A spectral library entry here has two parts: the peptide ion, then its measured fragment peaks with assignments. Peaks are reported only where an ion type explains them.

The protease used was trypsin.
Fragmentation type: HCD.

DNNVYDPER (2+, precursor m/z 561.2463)
136.07 16 imm. Y
175.12 28 y1+
212.07 7 b2-H2O+
230.08 56 b2+
327.09 11 b3-NH3+
344.12 23 b3+
383.20 8 y3-H2O+
401.21 100 y3+
516.24 25 y4+
679.30 87 y5+
778.37 18 y6+
892.41 20 y7+
Probability correct: 99%

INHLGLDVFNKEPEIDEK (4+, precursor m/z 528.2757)
120.08 37 imm. F
129.10 34 y1-H2O+
147.11 22 y1+
252.11 14 int(NH)
258.14 38 y2-H2O+
262.12 14 int(FN)
276.15 53 y2+
365.19 42 b3+
365.68 13 y6++
372.19 11 int(NKE)
382.21 32 b7++
390.21 15 int(FNK)
391.18 32 y3+
455.21 17 int(PEID)
478.28 16 b4+
494.25 19 y8++
504.27 46 y4+
518.27 10 b5-NH3+
535.30 55 b5+
551.28 35 y9++
553.29 11 b10-H2O++
616.31 22 y10-NH3++
624.81 71 y10++
633.30 15 y5+
648.38 17 b6+
674.35 20 y11++
730.36 100 y6+
731.85 20 y12++
746.38 11 b7-NH3+
763.41 89 b7+
841.39 23 y7-H2O+
859.41 35 y7+
862.47 32 b8+
987.51 22 y8+
1101.53 12 y9+
Probability correct: 99%

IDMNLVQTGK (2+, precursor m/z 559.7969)
86.10 69 imm. L/I
88.04 15 imm. D
129.10 42 y1-H2O+
147.11 29 y1+
201.12 80 a2+
204.13 31 y2+
228.14 33 int(NL)
229.12 72 b2+
305.18 41 y3+
433.24 32 y4+
532.31 54 y5+
645.39 43 y6+
759.44 68 y7+
890.47 80 y8+
1005.51 100 y9+
Probability correct: 99%

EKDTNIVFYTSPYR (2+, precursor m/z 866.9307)
175.12 6 y1+
240.13 25 b2-H2O+
258.14 5 b2+
355.16 7 b3-H2O+
373.17 16 b3+
418.21 6 y3-NH3+
435.24 11 y3+
456.20 6 b4-H2O+
522.27 14 y4+
623.32 17 y5+
786.37 35 y6+
857.93 12 prec-H2O++
933.44 78 y7+
1032.51 100 y8+
1145.60 24 y9+
1259.64 25 y10+
1360.68 24 y11+
1475.72 42 y12+
Probability correct: 99%

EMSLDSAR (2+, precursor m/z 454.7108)
84.04 7 imm. E-H2O
86.10 45 imm. L/I
102.05 9 a1+
175.12 33 y1+
233.09 42 a2+
243.08 10 b2-H2O+
261.09 8 b2+
330.11 10 b3-H2O+
333.19 58 y3+
430.20 6 y4-H2O+
431.19 7 y4-NH3+
448.21 100 y4+
561.30 28 y5+
648.33 99 y6+
779.37 11 y7+
Probability correct: 99%